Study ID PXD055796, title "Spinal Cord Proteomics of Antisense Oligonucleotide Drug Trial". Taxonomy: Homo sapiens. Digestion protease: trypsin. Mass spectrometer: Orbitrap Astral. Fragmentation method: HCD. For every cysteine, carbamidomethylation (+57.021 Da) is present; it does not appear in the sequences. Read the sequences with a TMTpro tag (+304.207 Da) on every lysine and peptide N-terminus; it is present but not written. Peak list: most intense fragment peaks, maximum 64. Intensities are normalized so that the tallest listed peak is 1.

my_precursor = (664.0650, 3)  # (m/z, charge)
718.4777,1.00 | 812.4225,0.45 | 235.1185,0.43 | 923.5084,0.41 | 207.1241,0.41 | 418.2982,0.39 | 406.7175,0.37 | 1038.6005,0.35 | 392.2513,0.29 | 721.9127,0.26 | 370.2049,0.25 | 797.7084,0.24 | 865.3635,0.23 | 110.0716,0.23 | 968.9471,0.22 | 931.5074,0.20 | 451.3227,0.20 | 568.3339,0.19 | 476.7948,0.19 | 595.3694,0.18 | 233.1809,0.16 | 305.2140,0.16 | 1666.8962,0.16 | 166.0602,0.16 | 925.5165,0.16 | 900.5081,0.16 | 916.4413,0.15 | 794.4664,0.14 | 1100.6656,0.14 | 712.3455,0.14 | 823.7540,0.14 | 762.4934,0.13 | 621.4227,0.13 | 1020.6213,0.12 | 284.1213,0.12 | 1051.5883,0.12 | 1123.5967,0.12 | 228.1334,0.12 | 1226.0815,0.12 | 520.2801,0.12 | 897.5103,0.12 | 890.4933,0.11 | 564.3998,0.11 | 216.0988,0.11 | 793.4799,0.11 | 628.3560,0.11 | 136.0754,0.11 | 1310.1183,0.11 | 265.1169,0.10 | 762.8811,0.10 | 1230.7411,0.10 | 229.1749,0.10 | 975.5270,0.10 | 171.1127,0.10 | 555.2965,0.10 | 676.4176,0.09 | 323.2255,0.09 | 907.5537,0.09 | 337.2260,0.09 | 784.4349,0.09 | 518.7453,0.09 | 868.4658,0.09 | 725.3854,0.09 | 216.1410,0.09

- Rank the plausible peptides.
  ISCFLLPHPGLK
Estimated confidence: very strong, 99%

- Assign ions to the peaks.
  110.07 immonium H
305.21 intact tag
418.30 b1
451.32 y1
476.79 y6^2
564.40 y2
621.42 y3
718.48 y4
784.43 a4
812.42 b4
925.52 b5
1038.60 b6

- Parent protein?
  Atlastin-1 (ATL1, Q8WXF7), residues 264 to 275.

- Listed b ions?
  b1, b4, b5 and b6.

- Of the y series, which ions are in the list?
  y1, y2, y3, y4 and y6.

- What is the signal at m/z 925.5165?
  What appears at m/z 925.5165 is b5, namely the first 5 residues (ISCFL), charge 1+.